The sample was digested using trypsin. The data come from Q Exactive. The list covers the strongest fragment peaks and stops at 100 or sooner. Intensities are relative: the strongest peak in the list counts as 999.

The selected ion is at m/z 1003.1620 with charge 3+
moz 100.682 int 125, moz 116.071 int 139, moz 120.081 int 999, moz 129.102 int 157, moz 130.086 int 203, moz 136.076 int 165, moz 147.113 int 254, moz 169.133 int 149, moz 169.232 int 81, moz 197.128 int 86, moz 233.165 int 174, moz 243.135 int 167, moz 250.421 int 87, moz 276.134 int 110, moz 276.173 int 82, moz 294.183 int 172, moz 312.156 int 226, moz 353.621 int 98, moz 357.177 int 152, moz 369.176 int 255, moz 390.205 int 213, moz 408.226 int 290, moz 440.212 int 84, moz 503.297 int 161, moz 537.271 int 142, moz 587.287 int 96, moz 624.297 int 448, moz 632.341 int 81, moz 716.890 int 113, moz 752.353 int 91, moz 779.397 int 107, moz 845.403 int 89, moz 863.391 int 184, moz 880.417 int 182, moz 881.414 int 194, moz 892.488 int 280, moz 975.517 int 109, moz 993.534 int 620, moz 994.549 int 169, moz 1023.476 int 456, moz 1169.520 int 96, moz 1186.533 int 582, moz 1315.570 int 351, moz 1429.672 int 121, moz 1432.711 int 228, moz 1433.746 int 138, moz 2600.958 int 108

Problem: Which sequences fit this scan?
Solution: KFNIEFITPVDGAFLEYE[+14.0157]QQSENFK
Conf.: 90%

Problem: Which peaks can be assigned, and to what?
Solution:
m/z 147.113: y1
m/z 294.183: y2
m/z 408.226: y3
m/z 537.271: y4
m/z 624.297: y5
m/z 752.353: y6
m/z 880.417: y7
m/z 1023.476: y8
m/z 1186.533: y9
m/z 1315.570: y10
m/z 276.173: b2
m/z 503.297: b4
m/z 632.341: b5
m/z 779.397: b6
m/z 390.205: b6++
m/z 892.488: b7
m/z 993.534: b8
m/z 716.890: b13++
m/z 129.102: y1-H2O
m/z 130.086: y1-NH3
m/z 863.391: y7-NH3
m/z 1169.520: y9-NH3
m/z 975.517: b8-H2O
m/z 169.133: internal PV-CO
m/z 197.128: internal PV
m/z 243.135: internal IE
m/z 276.134: internal GAF
m/z 312.156: internal PVD
m/z 357.177: internal NIE
m/z 369.176: internal PVDG
m/z 440.212: internal PVDGA
m/z 120.081: Imm-F
m/z 136.076: Imm-Y
m/z 881.414: y7 isotope

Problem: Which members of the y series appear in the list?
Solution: y1, y2, y3, y4, y5, y6, y7, y8, y9 and y10.

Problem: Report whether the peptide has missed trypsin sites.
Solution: Total missed: 1 (after K1).